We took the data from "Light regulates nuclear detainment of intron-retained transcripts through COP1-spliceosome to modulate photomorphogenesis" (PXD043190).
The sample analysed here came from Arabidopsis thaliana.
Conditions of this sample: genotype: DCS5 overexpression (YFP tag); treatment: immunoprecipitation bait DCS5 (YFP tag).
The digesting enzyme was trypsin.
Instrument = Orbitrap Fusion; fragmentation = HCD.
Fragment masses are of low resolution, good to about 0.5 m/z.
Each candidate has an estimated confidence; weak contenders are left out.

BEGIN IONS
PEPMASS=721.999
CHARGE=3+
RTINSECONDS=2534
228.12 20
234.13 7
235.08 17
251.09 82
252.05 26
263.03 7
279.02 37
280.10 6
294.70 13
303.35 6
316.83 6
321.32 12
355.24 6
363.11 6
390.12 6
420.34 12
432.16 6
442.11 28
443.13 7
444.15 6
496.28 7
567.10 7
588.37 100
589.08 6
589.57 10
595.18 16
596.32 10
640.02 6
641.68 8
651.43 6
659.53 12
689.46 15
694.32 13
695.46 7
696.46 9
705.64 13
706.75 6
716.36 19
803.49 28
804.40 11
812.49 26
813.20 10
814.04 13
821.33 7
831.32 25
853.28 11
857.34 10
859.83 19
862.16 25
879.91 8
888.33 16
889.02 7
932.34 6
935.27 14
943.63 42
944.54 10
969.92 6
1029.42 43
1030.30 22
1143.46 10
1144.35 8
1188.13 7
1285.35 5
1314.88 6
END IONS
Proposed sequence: DYYVVDEHNPENTPAVSSK
How sure: 99%
PTMs: none
Elemental formula: C94H138N24O35
Monoisotopic mass: 2162.9756 Da
Matched intensity: 59%
Backbone bonds with an ion: 13 of 18
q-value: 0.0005
Neutral mass: 2162.975 Da
Order not shown by the fragments: D1-Y2, V5-D6, E7-H8, P14-A15, S18-K19
Peak labels:
234.13: y2+
321.32: y3+
420.34: y4+
588.37: y6+
294.70: y6++
689.46: y7+
803.49: y8+
932.34: y9+
1029.42: y10+
1143.46: y11+
705.64: y13++
812.49: y15++
862.16: y16++
943.63: y17++
279.02: b2+
442.11: b3+
696.46: y13-H2O++
251.09: a2+
716.36: precursor-H2O+++
443.13: b3+ iso1
804.40: y8+ iso1
1030.30: y10+ iso1
1144.35: y11+ iso1